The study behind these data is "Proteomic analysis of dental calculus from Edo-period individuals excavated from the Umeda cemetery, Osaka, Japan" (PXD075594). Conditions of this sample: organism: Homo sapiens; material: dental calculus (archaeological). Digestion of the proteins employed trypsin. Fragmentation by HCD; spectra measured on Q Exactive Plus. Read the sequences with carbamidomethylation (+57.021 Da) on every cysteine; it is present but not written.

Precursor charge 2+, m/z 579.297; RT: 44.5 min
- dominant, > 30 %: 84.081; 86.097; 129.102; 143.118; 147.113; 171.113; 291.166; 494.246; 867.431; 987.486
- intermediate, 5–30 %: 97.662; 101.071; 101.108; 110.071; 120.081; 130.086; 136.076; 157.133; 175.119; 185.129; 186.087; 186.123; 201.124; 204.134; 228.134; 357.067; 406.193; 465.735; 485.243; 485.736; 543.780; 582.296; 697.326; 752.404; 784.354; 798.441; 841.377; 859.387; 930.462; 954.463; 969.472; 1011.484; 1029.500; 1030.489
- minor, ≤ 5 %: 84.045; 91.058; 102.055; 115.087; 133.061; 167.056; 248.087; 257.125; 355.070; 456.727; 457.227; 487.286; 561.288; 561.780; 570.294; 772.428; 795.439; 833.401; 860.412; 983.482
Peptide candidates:
* AVGPGRVDDSGK: 0.99
Chemical formula: C47H80N16O18
Calculated monoisotopic mass: 1156.5836 Da
Share of listed intensity explained: 73%
Backbone bonds with an ion: 7 of 11
Termini: one end was not made by the enzyme
Stretches of unproven order: P4-D8
Annotation:
m/z 147.113: y1
m/z 204.134: y2
m/z 291.166: y3
m/z 406.193: y4
m/z 930.462: y9
m/z 465.735: y9^2+
m/z 987.486: y10
m/z 494.246: y10^2+
m/z 543.780: y11^2+
m/z 171.113: b2
m/z 228.134: b3
m/z 752.404: b8
m/z 867.431: b9
m/z 954.463: b10
m/z 1011.484: b11
m/z 129.102: y1-18
m/z 130.086: y1-17
m/z 186.123: y2-18
m/z 456.727: y9-18^2+
m/z 969.472: y10-18
m/z 485.243: y10-18^2+
m/z 485.736: y10-17^2+
m/z 143.118: a2
m/z 570.294: prec-18^2+
m/z 84.081: imm K-17
m/z 101.108: imm K
m/z 457.227: y9-18^2+ 13C